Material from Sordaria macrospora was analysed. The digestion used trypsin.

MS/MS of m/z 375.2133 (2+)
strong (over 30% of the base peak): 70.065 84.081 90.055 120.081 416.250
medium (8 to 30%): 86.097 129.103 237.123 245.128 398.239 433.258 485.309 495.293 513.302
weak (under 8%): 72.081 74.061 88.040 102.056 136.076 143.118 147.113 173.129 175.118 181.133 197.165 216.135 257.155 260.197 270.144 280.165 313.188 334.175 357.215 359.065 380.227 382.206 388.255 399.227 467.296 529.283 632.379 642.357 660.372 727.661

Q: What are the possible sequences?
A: KSSLPFA, very likely

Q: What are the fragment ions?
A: 70.065 immonium P | 84.081 immonium K-NH3 | 86.097 immonium L/I | 90.055 y1+ | 120.081 immonium F | 216.135 b2+ | 237.123 y2+ | 245.128 int PF | 257.155 b5++ | 334.175 y3+ | 388.255 a4+ | 398.239 b4-H2O+ | 399.227 b4-NH3+ | 416.250 b4+ | 485.309 a5+ | 495.293 b5-H2O+ | 513.302 b5+ | 632.379 a6+ | 642.357 b6-H2O+ | 660.372 b6+

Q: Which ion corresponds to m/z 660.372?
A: The signal at m/z 660.372 corresponds to b6+, namely the first 6 residues (KSSLPF), charge 1+.

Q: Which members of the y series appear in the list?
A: y1, y2 and y3.